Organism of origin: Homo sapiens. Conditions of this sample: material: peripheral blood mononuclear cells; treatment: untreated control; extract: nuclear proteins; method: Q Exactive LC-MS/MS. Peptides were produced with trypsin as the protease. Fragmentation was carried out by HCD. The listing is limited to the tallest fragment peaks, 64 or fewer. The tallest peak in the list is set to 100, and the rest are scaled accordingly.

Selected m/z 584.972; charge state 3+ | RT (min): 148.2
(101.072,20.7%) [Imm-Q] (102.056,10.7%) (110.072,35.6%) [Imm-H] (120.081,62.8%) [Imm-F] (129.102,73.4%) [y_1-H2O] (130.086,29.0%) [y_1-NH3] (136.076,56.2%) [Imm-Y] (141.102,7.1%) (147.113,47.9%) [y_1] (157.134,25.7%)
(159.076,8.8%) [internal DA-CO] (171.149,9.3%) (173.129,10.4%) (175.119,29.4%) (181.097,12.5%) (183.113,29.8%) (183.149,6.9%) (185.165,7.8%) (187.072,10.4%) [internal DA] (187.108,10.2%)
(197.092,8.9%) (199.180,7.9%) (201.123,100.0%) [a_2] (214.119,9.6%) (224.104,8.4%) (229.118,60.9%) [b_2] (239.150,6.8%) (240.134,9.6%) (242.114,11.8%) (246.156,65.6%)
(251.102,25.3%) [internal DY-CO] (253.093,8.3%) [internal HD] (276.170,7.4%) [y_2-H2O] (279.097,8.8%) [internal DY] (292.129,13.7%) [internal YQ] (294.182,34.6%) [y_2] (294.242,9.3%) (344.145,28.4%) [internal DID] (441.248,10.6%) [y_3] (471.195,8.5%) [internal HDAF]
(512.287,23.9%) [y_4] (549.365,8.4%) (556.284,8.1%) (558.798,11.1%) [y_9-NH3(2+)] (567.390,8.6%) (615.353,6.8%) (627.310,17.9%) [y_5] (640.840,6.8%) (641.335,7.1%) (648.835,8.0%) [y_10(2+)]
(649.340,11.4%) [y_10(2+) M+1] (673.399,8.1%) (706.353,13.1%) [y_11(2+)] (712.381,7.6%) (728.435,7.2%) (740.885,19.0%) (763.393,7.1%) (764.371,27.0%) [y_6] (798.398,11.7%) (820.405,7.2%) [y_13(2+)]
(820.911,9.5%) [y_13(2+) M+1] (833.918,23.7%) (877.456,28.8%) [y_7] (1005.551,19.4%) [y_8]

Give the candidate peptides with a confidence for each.
IDIDYQKLHDAFFK, probability 0.99

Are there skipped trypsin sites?
missed=1; after K7.

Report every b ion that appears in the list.
b2.

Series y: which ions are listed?
y1, y2, y3, y4, y5, y6, y7, y8, y10, y11 and y13.

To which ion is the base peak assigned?
m/z 201.123 is a_2: the first 2 residues (ID), charge 1+, minus CO.